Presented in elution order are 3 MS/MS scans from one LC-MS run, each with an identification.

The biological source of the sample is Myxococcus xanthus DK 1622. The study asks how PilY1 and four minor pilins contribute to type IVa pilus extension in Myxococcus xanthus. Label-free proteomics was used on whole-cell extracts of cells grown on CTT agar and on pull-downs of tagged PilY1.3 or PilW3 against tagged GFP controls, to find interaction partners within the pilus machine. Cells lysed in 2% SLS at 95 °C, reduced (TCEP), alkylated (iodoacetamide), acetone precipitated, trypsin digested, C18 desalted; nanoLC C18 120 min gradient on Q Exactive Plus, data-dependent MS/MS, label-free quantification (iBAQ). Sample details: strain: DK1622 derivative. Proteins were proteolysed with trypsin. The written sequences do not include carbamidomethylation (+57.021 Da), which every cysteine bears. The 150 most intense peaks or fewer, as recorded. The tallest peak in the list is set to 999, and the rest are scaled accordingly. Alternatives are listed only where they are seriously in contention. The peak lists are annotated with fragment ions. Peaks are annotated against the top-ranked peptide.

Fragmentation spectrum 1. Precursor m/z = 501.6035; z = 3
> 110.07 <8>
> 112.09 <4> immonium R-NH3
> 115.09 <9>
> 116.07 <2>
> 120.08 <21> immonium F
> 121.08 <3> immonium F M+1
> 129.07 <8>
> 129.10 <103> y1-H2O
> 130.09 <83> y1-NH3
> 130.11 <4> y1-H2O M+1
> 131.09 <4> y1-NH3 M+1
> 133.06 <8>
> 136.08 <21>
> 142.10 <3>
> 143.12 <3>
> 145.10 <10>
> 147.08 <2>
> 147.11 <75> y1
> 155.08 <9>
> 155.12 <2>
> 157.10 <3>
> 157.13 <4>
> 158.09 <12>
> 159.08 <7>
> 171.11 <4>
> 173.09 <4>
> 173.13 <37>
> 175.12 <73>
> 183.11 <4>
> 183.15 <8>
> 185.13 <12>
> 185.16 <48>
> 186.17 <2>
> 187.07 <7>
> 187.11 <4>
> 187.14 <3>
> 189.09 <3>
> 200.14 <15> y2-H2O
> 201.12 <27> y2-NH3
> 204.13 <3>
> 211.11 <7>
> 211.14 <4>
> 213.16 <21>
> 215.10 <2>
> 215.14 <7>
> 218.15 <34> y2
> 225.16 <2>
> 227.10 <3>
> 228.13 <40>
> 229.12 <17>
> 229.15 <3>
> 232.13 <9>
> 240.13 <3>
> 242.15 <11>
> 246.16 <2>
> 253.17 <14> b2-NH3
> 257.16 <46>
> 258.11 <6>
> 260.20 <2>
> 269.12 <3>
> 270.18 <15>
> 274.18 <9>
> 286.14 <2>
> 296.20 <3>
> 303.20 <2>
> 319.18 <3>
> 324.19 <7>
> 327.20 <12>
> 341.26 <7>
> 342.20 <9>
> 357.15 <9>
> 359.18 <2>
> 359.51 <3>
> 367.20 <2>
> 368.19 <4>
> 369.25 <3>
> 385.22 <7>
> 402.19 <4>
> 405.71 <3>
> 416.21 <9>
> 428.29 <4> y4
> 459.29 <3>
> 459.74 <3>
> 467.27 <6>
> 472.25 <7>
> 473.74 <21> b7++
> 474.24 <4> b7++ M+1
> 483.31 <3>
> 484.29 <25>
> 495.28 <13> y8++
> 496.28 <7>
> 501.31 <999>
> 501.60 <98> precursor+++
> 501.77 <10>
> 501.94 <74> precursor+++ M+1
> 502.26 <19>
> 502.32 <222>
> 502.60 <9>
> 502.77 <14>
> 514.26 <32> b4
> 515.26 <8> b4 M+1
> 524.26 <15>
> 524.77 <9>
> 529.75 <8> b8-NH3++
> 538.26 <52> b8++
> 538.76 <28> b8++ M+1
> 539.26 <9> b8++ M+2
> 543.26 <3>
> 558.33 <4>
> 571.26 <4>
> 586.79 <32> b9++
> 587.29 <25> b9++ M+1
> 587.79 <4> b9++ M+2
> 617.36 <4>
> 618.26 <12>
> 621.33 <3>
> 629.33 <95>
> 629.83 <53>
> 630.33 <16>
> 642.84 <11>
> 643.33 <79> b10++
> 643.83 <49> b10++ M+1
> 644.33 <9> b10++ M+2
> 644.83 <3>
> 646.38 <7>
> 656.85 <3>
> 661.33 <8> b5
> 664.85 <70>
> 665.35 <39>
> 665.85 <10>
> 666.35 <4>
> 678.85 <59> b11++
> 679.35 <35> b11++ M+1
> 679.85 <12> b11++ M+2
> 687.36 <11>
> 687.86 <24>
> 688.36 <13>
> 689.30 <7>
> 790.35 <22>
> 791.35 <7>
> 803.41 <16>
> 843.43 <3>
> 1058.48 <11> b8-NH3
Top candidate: LREDFEREPLAK [98%]
Bonds covered: 7 of 11
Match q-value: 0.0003

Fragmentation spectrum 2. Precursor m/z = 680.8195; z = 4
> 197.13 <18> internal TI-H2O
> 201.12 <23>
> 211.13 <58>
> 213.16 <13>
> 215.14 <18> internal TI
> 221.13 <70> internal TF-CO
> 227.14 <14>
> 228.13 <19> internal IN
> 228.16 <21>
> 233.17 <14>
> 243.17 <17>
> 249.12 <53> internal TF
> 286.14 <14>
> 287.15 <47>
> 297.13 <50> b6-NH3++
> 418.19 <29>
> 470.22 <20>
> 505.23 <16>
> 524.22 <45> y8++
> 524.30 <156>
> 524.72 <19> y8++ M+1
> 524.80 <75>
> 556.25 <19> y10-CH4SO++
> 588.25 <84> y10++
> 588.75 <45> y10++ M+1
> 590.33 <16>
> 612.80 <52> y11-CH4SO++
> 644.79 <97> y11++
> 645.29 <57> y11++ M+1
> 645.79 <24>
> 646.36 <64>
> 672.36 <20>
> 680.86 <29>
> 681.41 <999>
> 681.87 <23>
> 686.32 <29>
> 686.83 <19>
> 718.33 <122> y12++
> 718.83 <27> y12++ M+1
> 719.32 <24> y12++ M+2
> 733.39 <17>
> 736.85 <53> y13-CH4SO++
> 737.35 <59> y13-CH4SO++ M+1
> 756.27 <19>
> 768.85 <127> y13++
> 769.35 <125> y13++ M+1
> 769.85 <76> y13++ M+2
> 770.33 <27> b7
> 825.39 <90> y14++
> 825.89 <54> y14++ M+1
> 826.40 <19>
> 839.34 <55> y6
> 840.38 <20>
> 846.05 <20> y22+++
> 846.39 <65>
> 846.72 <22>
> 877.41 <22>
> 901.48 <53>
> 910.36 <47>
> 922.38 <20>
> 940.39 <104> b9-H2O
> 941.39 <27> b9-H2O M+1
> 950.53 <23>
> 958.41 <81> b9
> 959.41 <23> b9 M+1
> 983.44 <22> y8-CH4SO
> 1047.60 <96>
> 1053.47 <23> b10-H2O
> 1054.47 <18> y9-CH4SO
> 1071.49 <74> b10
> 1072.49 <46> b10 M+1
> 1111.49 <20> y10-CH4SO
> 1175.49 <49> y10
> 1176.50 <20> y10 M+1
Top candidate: AINSSHCSTIITFIGAHACQQM(+15.99)EK [90%]
Bonds covered: 10 of 23
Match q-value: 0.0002

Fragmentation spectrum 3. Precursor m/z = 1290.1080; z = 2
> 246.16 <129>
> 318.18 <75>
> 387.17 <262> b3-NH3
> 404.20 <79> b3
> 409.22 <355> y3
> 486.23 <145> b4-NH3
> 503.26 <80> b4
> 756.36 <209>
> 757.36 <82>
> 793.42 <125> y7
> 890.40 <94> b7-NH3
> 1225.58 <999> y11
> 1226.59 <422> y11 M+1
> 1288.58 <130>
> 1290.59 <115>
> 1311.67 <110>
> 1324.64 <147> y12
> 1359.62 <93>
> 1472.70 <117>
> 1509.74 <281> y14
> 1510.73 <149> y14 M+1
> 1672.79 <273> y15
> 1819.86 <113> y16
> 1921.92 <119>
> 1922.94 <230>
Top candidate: QQFVEQFYGQVPGYDVAVDFSR [90%]
Bonds covered: 9 of 21
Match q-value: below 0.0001